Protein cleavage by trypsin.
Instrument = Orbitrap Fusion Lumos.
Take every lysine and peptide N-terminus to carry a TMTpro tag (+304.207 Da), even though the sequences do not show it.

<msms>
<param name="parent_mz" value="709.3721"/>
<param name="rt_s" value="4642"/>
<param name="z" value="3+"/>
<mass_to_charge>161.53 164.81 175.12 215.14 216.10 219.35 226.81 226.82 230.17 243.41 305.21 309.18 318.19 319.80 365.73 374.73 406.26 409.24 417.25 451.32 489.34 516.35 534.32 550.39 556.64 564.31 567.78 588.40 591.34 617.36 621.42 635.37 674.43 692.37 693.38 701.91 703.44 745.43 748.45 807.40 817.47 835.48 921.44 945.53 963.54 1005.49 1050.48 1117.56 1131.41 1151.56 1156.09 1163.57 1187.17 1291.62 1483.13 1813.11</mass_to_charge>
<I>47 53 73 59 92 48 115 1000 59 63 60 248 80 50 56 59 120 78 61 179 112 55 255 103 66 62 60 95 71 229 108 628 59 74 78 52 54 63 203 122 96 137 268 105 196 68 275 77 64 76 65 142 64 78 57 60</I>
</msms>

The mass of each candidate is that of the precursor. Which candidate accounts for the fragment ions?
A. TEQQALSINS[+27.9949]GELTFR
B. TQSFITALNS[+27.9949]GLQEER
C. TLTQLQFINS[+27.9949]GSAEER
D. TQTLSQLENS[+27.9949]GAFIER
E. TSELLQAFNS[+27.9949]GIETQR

D

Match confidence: 90%
Peak annotations: 175.12 -> y1 | 417.25 -> y3 | 564.31 -> y4 | 692.37 -> y6 | 807.40 -> y7 | 921.44 -> y8 | 1050.48 -> y9 | 1163.57 -> y10 | 1291.62 -> y11 | 406.26 -> b1 | 534.32 -> b2 | 635.37 -> b3 | 748.45 -> b4 | 835.48 -> b5 | 963.54 -> b6 | 617.36 -> b3-H2O | 817.47 -> b5-H2O | 945.53 -> b6-H2O | 215.14 -> internal-TL | 216.10 -> internal-SQ | 305.21 -> tag ion